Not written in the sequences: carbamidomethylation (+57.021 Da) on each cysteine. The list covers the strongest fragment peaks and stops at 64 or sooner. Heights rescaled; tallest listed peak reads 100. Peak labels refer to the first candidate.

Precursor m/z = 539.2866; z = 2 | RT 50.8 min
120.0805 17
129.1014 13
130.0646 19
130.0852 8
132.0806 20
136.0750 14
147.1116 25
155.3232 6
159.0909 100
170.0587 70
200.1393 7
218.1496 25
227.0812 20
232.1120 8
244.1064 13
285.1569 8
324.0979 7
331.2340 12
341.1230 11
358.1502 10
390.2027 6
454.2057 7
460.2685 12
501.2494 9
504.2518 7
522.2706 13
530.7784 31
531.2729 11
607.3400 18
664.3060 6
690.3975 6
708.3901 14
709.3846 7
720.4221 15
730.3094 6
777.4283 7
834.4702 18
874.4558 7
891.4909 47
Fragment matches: 147.1116 (y1), 218.1496 (y2), 331.2340 (y3), 460.2685 (y4), 607.3400 (y5), 720.4221 (y6), 834.4702 (y7), 891.4909 (y8), 244.1064 (b2), 358.1502 (b3), 129.1014 (y1-H2O), 130.0852 (y1-NH3), 200.1393 (y2-H2O), 874.4558 (y8-NH3), 341.1230 (b3-NH3), 454.2057 (b4-NH3), 730.3094 (b6-NH3), 530.7784 (prec-NH3++), 285.1569 (internal GNL), 390.2027 (internal LFE), 120.0805 (imm. F), 159.0909 (imm. W)
Rank 1: WGNLFEIAK
Estimated probability: 0.90
Modified residues: none
Monoisotopic mass: 1076.5655 Da
Error: -6.3 ppm
Bonds covered: 8 of 8
Protein: Zinc finger protein lsy-2 (lsy-2, Q9N5S3)
Residues: 249-257
Order not fixed by the main ion series: none

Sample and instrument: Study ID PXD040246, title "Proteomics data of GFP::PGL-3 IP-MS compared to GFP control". Organism of origin: Caenorhabditis elegans. The proteins were cleaved with trypsin. For these measurements the instrument was Orbitrap Exploris 480 and fragmentation was done by HCD.